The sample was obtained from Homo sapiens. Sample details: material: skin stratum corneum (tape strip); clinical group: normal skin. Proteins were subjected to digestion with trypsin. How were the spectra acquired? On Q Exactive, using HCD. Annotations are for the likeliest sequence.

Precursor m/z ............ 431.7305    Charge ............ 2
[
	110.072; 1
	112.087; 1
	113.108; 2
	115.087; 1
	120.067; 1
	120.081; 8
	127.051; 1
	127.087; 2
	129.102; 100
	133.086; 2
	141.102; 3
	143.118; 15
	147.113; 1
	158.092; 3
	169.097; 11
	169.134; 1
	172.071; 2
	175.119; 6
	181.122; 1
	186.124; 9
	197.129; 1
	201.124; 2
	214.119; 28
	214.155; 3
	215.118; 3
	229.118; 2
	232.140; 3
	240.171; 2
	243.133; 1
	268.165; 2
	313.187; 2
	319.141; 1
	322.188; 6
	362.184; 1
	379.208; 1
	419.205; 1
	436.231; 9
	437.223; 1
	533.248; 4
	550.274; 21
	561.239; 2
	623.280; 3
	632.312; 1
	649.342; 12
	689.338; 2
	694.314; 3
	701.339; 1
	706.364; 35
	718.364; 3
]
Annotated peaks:
175.119: y1
232.140: y2
379.208: y3
436.231: y4
550.274: y5
649.342: y6
706.364: y7
214.119: b2
313.187: b3
158.092: y1-17
362.184: y3-17
419.205: y4-17
533.248: y5-17
632.312: y6-17
689.338: y7-17
129.102: a1
186.124: a2
172.071: internal-NG
319.141: internal-NGF
112.087: R-17 immonium
120.081: F immonium
Candidate: [Carbamidomethyl]-VGVNGFGR
Probability correct: 0.85
Could also be: n/a
Matched intensity: 76%; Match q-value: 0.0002; From protein: Glyceraldehyde-3-phosphate dehydrogenase (GAPDH, P04406); Taxon: Homo sapiens; Neutral mass: 861.446 Da; Residues whose order the peaks leave open: none